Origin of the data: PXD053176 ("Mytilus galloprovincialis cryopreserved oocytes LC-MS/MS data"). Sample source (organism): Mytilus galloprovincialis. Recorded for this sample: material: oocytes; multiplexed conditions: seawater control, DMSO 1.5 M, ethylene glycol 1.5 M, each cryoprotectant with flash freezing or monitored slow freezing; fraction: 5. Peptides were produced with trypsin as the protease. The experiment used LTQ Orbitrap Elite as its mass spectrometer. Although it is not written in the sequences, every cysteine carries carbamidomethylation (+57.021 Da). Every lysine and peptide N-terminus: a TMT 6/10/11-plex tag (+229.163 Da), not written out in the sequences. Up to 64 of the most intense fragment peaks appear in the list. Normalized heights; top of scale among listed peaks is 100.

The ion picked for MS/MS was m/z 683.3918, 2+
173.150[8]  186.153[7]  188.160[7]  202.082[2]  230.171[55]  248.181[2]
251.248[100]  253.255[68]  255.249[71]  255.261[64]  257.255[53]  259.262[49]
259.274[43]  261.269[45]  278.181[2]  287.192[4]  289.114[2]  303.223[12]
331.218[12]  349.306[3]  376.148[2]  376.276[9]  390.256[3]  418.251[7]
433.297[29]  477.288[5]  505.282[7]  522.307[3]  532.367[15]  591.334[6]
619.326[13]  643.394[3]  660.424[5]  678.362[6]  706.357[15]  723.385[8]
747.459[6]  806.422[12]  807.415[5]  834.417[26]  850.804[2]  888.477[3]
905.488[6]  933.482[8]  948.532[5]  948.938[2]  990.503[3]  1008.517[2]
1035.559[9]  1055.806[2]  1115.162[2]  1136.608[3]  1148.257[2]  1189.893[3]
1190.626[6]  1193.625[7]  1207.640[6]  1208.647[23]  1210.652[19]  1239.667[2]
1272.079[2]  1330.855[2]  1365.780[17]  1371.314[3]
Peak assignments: intact tag (230.171), int SSN (289.114), a(1) (303.223), b(1) (331.218), int SSNS (376.148), y(1) (376.276), a(2) (390.256), b(2) (418.251), y(2) (433.297), a(3) (477.288), b(3) (505.282), y(3) (532.367), a(4) (591.334), b(4) (619.326), y(4)-NH3 (643.394), y(4) (660.424), a(5) (678.362), b(5) (706.357), y(5) (747.459), a(6) (806.422), b(6) (834.417), a(7) (905.488), b(7) (933.482), y(7) (948.532), b(8) (990.503), y(8) (1035.559), p (1365.780)
Best hit: TSSNSQVGK (99%)
Calculated monoisotopic mass: 1364.7665 Da; Intensity explained: 32%; Backbone bonds with an ion: 8 of 8; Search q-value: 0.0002; Measured neutral mass: 1364.769 Da